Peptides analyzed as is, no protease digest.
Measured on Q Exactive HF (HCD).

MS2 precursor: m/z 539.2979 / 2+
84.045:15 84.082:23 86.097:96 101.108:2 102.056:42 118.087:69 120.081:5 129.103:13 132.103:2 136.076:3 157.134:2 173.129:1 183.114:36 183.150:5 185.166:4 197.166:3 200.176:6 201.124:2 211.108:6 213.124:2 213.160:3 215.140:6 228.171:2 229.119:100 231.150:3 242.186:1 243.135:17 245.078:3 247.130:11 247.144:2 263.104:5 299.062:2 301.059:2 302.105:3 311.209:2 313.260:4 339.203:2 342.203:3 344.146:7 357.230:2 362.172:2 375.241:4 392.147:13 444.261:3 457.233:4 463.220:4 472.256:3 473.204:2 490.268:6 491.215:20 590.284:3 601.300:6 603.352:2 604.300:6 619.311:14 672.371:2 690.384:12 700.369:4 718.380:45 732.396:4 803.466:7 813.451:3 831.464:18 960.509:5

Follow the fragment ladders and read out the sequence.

The precursor at m/z 539.2979 with charge 2+ has a neutral mass of 1076.581 Da.

From a start of one proton (1.007), the b ions read from the N-terminal end:
b2 228.171: +227.164 = maybe K + V; order not shown
b3 375.241: +147.070 = F
b4 490.268: +115.027 = D
b5 619.311: +129.043 = E
b6 718.380: +99.069 = V
b7 831.464: +113.084 = L/I
b8 960.509: +129.045 = E
From the final b ion to the whole peptide (MH+ minus water): 99.07 = V

Partial sequence: [227.164 Da]FDEVLEV. L is written for L/I.

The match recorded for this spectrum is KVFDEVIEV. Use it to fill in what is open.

- KV: calculated 227.163, observed 227.164
The whole peptide comes to 1076.575 Da, against 1076.581 measured.

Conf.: 0.99
Labelled peaks: 118.087 y1+, 247.130 y2+, 228.171 b2+, 375.241 b3+, 490.268 b4+, 619.311 b5+, 718.380 b6+, 831.464 b7+, 960.509 b8+, 229.119 y2-H2O+, 342.203 y3-H2O+, 357.230 b3-H2O+, 472.256 b4-H2O+, 601.300 b5-H2O+, 700.369 b6-H2O+, 813.451 b7-H2O+, 101.108 a1+, 200.176 a2+, 690.384 a6+, 803.466 a7+, 185.166 VI-CO internal, 213.160 VI internal, 215.140 IE-CO internal, 243.135 IE internal, 245.078 DE internal, 247.144 VF internal, 263.104 FD internal, 344.146 DEV internal, 362.172 VFD internal, 392.147 FDE internal, 457.233 DEVI internal, 491.215 VFDE internal, 84.045 E-H2O immonium, 84.082 K-NH3 immonium, 86.097 L/I immonium, 102.056 E immonium, 120.081 F immonium